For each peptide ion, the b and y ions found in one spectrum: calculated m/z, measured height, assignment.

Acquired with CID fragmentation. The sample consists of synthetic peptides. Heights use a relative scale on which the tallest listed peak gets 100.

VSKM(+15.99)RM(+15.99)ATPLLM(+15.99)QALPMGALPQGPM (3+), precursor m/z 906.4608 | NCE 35
304.133/2 = y3
315.203/1 = b3
432.191/1 = y4
469.233/2 = b8++
529.244/22 = y5
574.302/2 = b10++
618.339/1 = b5
630.844/2 = b11++
642.328/3 = y6
704.361/2 = b12++
713.365/1 = y7
765.375/2 = b6
768.391/3 = b13++
770.387/2 = y8
803.909/7 = b14++
860.451/29 = b15++
937.459/1 = b8
974.498/4 = b17++
998.480/15 = y10
1003.009/2 = b18++
1034.512/1 = b9
1038.527/8 = b19++
1095.069/100 = b20++
1111.564/2 = y11
1143.596/4 = b21++
1147.596/1 = b10
1182.601/1 = y12
1202.090/1 = y22++
1207.625/22 = b22++
1236.136/27 = b23++
1260.680/1 = b11
1284.662/1 = b24++
1309.653/1 = y24++
1310.660/1 = y13
1407.716/1 = b12
1457.695/1 = y14
1535.774/1 = b13
1570.779/1 = y15
1780.916/1 = y17

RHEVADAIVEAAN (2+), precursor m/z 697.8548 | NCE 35
204.098/1 = y2
275.135/3 = y3
294.167/1 = b2
390.193/1 = b7++
404.178/6 = y4
423.210/1 = b3
446.735/7 = b8++
496.270/12 = b9++
503.246/10 = y5
522.278/5 = b4
560.791/54 = b10++
593.315/6 = b5
596.309/87 = b11++
616.330/2 = y6
619.804/1 = y12++
631.828/100 = b12++
687.367/1 = y7
708.342/7 = b6
779.379/7 = b7
802.394/1 = y8
873.431/2 = y9
892.464/30 = b8
972.500/1 = y10
991.532/30 = b9
1101.542/1 = y11
1120.575/16 = b10
1191.612/7 = b11
1262.649/2 = b12

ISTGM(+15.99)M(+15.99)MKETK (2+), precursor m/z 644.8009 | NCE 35
201.123/1 = b2
248.160/8 = y2
359.193/1 = b4
377.203/1 = y3
392.191/1 = y6++
456.703/2 = b8++
465.708/4 = y7++
494.219/5 = y8++
505.298/11 = y4
506.228/6 = b5
521.224/3 = b9++
544.743/14 = y9++
571.748/11 = b10++
588.259/15 = y10++
636.339/100 = y5
653.263/1 = b6
783.374/2 = y6
784.304/4 = b7
912.399/3 = b8
930.409/3 = y7
987.431/4 = y8
1041.441/11 = b9
1088.479/1 = y9
1142.489/7 = b10
1175.510/1 = y10

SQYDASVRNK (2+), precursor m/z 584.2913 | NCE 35
216.098/54 = b2
261.156/8 = y2
302.182/2 = y5++
337.701/7 = y6++
379.161/11 = b3
395.214/5 = y7++
417.257/24 = y3
476.746/85 = y8++
494.188/38 = b4
511.239/14 = b9++
516.325/18 = y4
540.775/15 = y9++
603.357/42 = y5
652.257/11 = b6
674.394/100 = y6
751.326/2 = b7
789.421/62 = y7
907.427/17 = b8
952.485/89 = y8
1021.470/13 = b9

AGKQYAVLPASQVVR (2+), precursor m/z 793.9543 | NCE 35
257.161/1 = b3
274.187/1 = y2
373.256/1 = y3
378.722/1 = y7++
385.219/7 = b4
416.240/1 = b8++
435.264/1 = y8++
500.285/1 = b10++
501.314/1 = y4
520.317/1 = y10++
548.283/8 = b5
588.346/3 = y5
619.320/11 = b6
657.364/2 = b13++
659.383/2 = y6
665.878/1 = y12++
706.898/1 = b14++
718.388/23 = b7
729.925/8 = y13++
756.436/100 = y7
758.436/2 = y14++
831.472/51 = b8
869.520/61 = y8
928.525/1 = b9
968.589/36 = y9
999.562/2 = b10
1039.626/31 = y10
1086.594/1 = b11
1202.689/24 = y11
1214.653/1 = b12
1313.721/3 = b13
1330.748/9 = y12
1412.790/3 = b14
1515.864/1 = y14

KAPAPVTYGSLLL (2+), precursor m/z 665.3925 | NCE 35
200.139/1 = b2
245.186/8 = y2
282.679/1 = b6++
297.192/1 = b3
333.203/1 = b7++
358.270/1 = y3
368.229/12 = b4
414.734/1 = b8++
443.245/1 = b9++
445.302/1 = y4
465.282/1 = b5
486.761/1 = b10++
502.324/3 = y5
543.303/19 = b11++
564.350/13 = b6
599.845/100 = b12++
665.387/1 = y6
665.398/1 = b7
766.435/7 = y7
828.461/10 = b8
865.503/1 = y8
885.483/2 = b9
962.556/19 = y9
972.515/6 = b10
1033.593/1 = y10
1085.599/32 = b11
1130.646/9 = y11
1198.683/3 = b12
1201.683/1 = y12

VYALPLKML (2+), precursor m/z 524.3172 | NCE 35
263.139/27 = b2
263.142/27 = y2
301.191/1 = y5++
334.176/34 = b3
357.733/1 = y6++
391.237/4 = y3
393.250/4 = b7++
393.251/4 = y7++
447.260/44 = b4
458.770/17 = b8++
474.783/2 = y8++
504.321/1 = y4
544.313/1 = b5
601.374/100 = y5
657.397/3 = b6
714.458/16 = y6
785.492/56 = b7
785.495/56 = y7
916.532/17 = b8
948.559/2 = y8

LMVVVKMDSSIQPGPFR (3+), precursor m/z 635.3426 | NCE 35
238.634/2 = y4++
245.132/13 = b2
287.161/12 = y5++
322.187/1 = y2
344.200/10 = b3
351.190/2 = y6++
401.240/4 = b7++
419.240/5 = y3
443.269/10 = b4
451.248/2 = y8++
476.262/19 = y4
502.269/18 = b9++
542.337/24 = b5
552.278/9 = y10++
573.314/100 = y5
602.327/18 = b11++
666.357/61 = b12++
670.432/2 = b6
701.373/25 = y6
731.380/10 = y13++
743.394/2 = b14++
780.914/14 = y14++
801.473/7 = b7
814.457/13 = y7
830.448/47 = y15++
865.454/7 = b16++
901.489/7 = y8
916.499/8 = b8
988.521/2 = y9
1003.531/4 = b9
1090.563/7 = b10
1103.548/1 = y10
1203.648/9 = b11
1331.706/10 = b12

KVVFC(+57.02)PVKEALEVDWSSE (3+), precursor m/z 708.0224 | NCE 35
228.171/1 = b2
235.092/3 = y2
322.124/4 = y3
327.239/2 = b3
366.199/1 = b6++
474.307/1 = b4
479.781/1 = b8++
508.204/2 = y4
544.302/21 = b9++
579.821/4 = b10++
623.231/17 = y5
634.338/30 = b5
636.363/7 = b11++
696.338/46 = y12++
700.884/1 = b12++
722.299/4 = y6
731.391/1 = b6
744.864/1 = y13++
750.418/32 = b13++
807.932/10 = b14++
830.459/3 = b7
851.342/4 = y7
898.414/1 = y15++
900.971/30 = b15++
944.487/30 = b16++
947.948/3 = y16++
958.554/2 = b8
964.426/1 = y8
988.003/100 = b17++
997.482/4 = y17++
1035.463/1 = y9
1087.597/6 = b9
1158.634/1 = b10
1164.505/1 = y10
1271.718/1 = b11
1292.600/1 = y11
1400.761/1 = b12
1499.829/1 = b13
1614.856/1 = b14

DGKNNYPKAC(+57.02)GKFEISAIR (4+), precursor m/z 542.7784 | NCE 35
173.056/1 = b2
175.119/12 = y1
180.124/1 = y3++
208.100/1 = b4++
223.640/2 = y4++
265.122/3 = b5++
280.182/2 = y5++
288.203/6 = y2
301.151/4 = b3
306.487/2 = b8+++
321.859/1 = y8+++
330.166/3 = b9+++
346.654/4 = b6++
359.240/14 = y3
383.510/2 = b10+++
394.210/2 = y10+++
395.180/3 = b7++
402.517/2 = b11+++
415.194/5 = b4
418.237/13 = y7++
445.215/6 = b12+++
446.272/83 = y4
459.227/4 = b8++
460.587/4 = y12+++
482.285/18 = y8++
492.938/40 = y13+++
494.238/27 = b13+++
529.237/17 = b5
537.252/1 = b14+++
547.292/4 = y14+++
559.356/88 = y5
585.307/18 = y15+++
590.811/22 = y10++
603.272/12 = b11++
603.958/17 = b16+++
623.321/100 = y16+++
626.329/40 = y11++
627.637/29 = b17+++
665.332/22 = b18+++
666.019/30 = y17+++
667.320/64 = b12++
685.026/16 = y18+++
688.399/55 = y6
690.377/22 = y12++
692.300/25 = b6
738.903/59 = y13++
740.854/4 = b13++
789.353/6 = b7
805.375/9 = b14++
820.435/6 = y14++
835.467/27 = y7
877.456/3 = y15++
905.433/1 = b16++
917.448/2 = b8
934.478/2 = y16++
940.952/3 = b17++
963.562/1 = y8
988.485/1 = b9
997.494/1 = b18++
998.525/1 = y17++
1020.584/1 = y9
1148.515/1 = b10
1180.614/1 = y10
1205.537/1 = b11
1251.651/1 = y11
1333.632/1 = b12